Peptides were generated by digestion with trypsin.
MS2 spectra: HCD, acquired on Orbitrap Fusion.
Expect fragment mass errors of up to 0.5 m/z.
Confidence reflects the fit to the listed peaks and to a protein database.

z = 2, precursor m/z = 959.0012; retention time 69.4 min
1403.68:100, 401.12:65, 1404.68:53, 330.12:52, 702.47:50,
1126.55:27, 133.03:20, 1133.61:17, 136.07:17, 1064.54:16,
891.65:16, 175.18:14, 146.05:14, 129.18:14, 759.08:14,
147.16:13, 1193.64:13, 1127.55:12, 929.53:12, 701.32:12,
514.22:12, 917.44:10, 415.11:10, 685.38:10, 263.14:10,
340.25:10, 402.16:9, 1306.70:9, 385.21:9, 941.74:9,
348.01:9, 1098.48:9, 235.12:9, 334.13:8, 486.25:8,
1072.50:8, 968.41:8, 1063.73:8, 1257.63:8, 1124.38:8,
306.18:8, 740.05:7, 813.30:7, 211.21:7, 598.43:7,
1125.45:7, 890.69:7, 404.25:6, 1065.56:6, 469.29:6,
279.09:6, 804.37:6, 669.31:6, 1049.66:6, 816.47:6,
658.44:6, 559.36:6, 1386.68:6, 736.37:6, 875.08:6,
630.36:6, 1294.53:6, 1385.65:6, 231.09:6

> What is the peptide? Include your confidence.
DDVALPLEFTDAAANKVK
Match confidence: 99%

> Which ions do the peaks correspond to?
1403.68 is y13 | 401.12 is b4 | 1404.68 is y13 M+1 | 330.12 is b3 | 702.47 is y13++ | 1064.54 is y10 | 759.08 is y14++ | 1193.64 is y11 | 701.32 is y7 | 514.22 is b5 | 917.44 is y9 | 402.16 is b4 M+1 | 1306.70 is y12 | 486.25 is a5 | 1065.56 is y10 M+1 | 816.47 is y8 | 559.36 is y5 | 1386.68 is y13-NH3 | 630.36 is y6 | 1385.65 is y13-H2O | 231.09 is b2

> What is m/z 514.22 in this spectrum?
m/z 514.22 is b5: the first 5 residues (DDVAL), charge 1+.

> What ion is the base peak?
For m/z 1403.68, the assignment is y13: the last 13 residues (PLEFTDAAANKVK), charge 1+.

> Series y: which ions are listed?
y5, y6, y7, y8, y9, y10, y11, y12, y13 and y14.

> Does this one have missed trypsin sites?
Missed sites: 1, after K16.